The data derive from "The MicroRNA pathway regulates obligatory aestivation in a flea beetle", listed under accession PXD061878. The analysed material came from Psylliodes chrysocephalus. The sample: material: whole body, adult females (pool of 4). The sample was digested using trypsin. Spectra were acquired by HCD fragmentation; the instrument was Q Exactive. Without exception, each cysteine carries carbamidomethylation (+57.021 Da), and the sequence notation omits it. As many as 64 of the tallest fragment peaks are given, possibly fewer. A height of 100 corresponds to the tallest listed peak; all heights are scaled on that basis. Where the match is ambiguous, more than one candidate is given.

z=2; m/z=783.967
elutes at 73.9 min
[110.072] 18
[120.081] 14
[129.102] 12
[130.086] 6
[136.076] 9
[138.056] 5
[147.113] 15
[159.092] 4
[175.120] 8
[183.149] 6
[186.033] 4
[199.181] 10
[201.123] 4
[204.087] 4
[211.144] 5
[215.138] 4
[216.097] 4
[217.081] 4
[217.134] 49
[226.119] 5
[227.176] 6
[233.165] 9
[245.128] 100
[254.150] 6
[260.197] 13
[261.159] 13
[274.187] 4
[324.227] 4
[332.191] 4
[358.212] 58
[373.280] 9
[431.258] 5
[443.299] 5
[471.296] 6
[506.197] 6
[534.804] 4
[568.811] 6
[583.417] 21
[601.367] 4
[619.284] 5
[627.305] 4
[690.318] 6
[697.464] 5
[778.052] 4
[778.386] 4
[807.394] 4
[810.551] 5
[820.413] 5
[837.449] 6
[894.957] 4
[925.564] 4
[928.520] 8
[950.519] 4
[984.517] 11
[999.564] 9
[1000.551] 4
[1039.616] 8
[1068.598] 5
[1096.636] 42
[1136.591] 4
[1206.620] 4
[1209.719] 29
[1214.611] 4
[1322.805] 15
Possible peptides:
#1 PFIIGNDLNPIIIK (prob. 99%)
Share of listed intensity explained: 71%
Taxon: Psylliodes chrysocephalus
Stretches of unproven order: P1-F2, P10-I11
Interpreted peaks: [(147.113, "y1 +K"), (260.197, "y2 +I"), (373.280, "y3 +I"), (583.417, "y5 +PI"), (697.464, "y6 +N"), (810.551, "y7 +L"), (925.564, "y8 +D"), (1039.616, "y9 +N"), (1096.636, "y10 +G"), (1209.719, "y11 +I"), (1322.805, "y12 +I"), (245.128, "b2 +PF"), (358.212, "b3 +I"), (471.296, "b4 +I"), (984.517, "b9"), (129.102, "y1-H2O"), (130.086, "y1-NH3"), (217.134, "a2"), (443.299, "a4"), (183.149, "internal-PI-CO"), (199.181, "internal-II-CO"), (211.144, "internal-PI"), (227.176, "internal-II"), (233.165, "internal-FI-CO"), (261.159, "internal-FI"), (324.227, "internal-PII"), (120.081, "immonium F")]